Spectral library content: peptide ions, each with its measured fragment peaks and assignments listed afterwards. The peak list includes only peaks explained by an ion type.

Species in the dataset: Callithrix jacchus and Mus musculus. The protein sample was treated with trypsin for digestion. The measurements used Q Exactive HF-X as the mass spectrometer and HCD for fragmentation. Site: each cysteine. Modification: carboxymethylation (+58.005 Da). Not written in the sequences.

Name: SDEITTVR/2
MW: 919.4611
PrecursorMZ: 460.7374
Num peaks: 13
72.081 410 immonium V
74.061 139 immonium T
84.045 145 immonium E-H2O
86.097 999 immonium L/I
102.055 164 immonium E
112.087 60 immonium R-NH3
175.072 98 a2
175.119 383 y1
203.066 189 b2
332.109 77 b3
375.234 87 y3
476.282 193 y4
589.366 60 y5
Assignment confidence: very high, 98%

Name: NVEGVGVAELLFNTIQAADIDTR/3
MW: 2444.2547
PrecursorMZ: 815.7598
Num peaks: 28
175.119 186 y1
186.123 666 a2
199.180 114 internal-LL-CO
201.086 139 internal-AE
214.118 380 b2
227.175 135 internal-LL
233.165 100 internal-LF-CO
243.133 93 internal-EL
261.158 96 internal-LF
276.166 999 y2
314.171 97 internal-AEL
343.159 136 b3
391.192 146 y3
400.182 155 b4
504.276 227 y4
619.302 185 y5
690.341 342 y6
761.375 453 y7
855.424 105 b9
871.420 138 y8-H2O
872.408 242 y8-NH3
889.433 661 y8
968.499 103 b10
1002.518 217 y9
1103.566 123 y10
1200.577 93 y11-NH3
1217.617 185 y11
1364.667 155 y12
Assignment confidence: very high, 99%